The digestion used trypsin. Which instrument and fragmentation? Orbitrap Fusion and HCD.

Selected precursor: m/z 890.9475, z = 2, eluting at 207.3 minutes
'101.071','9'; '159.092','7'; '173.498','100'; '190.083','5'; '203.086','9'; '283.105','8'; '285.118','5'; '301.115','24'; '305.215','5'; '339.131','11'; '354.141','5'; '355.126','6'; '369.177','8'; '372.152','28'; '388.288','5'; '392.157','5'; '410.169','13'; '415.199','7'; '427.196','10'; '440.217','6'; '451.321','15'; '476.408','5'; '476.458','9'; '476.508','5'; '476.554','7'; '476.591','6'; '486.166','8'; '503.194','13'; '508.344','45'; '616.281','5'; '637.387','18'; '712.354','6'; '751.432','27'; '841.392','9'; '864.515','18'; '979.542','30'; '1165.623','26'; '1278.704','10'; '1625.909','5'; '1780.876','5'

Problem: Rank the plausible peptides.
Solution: DGQAMLWDLNEGK[+304.2071], near certain

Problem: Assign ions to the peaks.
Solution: 451.321 = y1 | 508.344 = y2 | 637.387 = y3 | 751.432 = y4 | 864.515 = y5 | 979.542 = y6 | 1165.623 = y7 | 1278.704 = y8 | 301.115 = b3 | 372.152 = b4 | 503.194 = b5 | 616.281 = b6 | 283.105 = b3-H2O | 354.141 = b4-H2O | 355.126 = b4-NH3 | 486.166 = b5-NH3 | 203.086 = int(AM) | 415.199 = int(LWD) | 101.071 = imm Q | 159.092 = imm W | 305.215 = whole tag

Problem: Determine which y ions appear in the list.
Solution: y1, y2, y3, y4, y5, y6, y7 and y8.